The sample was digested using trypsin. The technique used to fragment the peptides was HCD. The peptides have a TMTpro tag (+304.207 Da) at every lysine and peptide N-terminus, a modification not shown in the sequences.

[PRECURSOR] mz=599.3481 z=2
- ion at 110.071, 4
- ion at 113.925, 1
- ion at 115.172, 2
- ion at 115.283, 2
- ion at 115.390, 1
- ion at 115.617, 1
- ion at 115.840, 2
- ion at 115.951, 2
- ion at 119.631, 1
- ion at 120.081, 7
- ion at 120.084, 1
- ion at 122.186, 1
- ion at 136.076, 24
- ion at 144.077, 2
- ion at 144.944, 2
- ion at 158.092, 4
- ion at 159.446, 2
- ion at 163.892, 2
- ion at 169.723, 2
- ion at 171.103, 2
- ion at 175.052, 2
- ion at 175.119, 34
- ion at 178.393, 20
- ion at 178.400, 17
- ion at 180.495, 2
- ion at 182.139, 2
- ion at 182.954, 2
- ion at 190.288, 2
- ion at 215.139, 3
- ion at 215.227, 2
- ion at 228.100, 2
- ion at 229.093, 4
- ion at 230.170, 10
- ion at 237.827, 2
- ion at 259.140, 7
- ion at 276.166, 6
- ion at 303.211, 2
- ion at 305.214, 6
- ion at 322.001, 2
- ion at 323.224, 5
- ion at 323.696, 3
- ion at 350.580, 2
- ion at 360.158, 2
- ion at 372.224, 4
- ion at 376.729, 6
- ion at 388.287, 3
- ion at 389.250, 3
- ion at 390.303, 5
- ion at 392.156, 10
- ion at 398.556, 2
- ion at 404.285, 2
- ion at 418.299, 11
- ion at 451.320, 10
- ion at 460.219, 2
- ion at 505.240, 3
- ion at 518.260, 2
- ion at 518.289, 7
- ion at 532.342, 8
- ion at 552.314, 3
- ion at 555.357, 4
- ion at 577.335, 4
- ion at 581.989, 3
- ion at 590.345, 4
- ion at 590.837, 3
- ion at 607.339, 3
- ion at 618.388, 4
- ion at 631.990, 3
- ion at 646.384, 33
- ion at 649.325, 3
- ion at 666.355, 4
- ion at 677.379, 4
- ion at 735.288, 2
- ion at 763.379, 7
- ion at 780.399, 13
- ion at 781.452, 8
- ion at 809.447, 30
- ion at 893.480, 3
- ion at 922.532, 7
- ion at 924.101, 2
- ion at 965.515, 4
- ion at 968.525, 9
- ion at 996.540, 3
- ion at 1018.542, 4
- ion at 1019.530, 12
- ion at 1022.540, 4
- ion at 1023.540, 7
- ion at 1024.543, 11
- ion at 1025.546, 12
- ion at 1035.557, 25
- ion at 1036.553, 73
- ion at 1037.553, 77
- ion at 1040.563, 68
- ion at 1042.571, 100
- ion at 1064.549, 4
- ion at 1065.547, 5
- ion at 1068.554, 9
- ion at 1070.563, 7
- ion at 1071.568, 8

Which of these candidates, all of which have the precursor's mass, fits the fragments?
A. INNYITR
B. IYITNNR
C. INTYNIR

Result: A, INNYITR.

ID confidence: almost certain, 99%
Assigned peaks:
| m/z | ion |
|---|---|
| 175.119 | y1 |
| 646.384 | b3 |
| 809.447 | b4 |
| 136.076 | imm(Y) |
| 780.399 | y6 |
| 418.299 | b1 |
| 392.156 | int(NNY) |
| 781.452 | a4 |
| 532.342 | b2 |
| 259.140 | y2-NH3 |
| 922.532 | b5 |
| 763.379 | y6-NH3 |
| 305.214 | cleaved tag |
| 276.166 | y2 |
| 390.303 | a1 |
| 618.388 | a3 |
| 666.355 | y5 |
| 372.224 | y3-NH3 |
| 158.092 | y1-NH3 |
| 590.345 | precursor-H2O(2+) |
| 590.837 | precursor-NH3(2+) |
| 505.240 | int(NNYI) |
| 552.314 | y4 |
| 389.250 | y3 |
| 649.325 | y5-NH3 |